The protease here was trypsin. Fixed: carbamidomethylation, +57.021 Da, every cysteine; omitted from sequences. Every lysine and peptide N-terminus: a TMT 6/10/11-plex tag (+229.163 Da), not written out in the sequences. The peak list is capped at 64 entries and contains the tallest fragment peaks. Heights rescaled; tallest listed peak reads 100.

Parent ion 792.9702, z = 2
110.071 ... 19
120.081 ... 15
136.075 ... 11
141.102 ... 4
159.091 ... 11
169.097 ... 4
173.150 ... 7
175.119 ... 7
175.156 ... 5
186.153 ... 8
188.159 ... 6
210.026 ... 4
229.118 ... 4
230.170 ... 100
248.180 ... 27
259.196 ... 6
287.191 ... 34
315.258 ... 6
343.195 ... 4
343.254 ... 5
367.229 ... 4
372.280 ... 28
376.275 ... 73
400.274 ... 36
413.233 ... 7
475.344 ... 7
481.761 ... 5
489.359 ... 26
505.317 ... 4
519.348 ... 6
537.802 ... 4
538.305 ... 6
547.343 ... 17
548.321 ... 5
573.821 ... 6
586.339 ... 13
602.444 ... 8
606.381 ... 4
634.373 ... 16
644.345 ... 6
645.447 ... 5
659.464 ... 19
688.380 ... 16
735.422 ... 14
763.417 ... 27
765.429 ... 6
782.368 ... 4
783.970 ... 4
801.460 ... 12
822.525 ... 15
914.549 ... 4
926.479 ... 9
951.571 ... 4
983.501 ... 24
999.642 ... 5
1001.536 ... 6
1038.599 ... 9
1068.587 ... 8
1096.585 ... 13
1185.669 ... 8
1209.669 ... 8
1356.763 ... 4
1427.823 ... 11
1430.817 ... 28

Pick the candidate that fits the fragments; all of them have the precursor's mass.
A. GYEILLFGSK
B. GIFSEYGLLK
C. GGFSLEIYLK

B
How many b and y ions match? 3 for A, 17 for B and 5 for C.

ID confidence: firm
Fragment assignments: F immonium 120.081; Y immonium 136.075; intact tag 230.170; a1+ 259.196; b1+ 287.191; a2+ 372.280; y1+ 376.275; b2+ 400.274; y2+ 489.359; a3+ 519.348; b3+ 547.343; y3+ 602.444; a4+ 606.381; b4+ 634.373; y4+ 659.464; a5+ 735.422; b5+ 763.417; p-H2O++ 783.970; y5+ 822.525; b6+ 926.479; y6+ 951.571; b7+ 983.501; y7+ 1038.599; a8+ 1068.587; b8+ 1096.585; y8+ 1185.669; b9+ 1209.669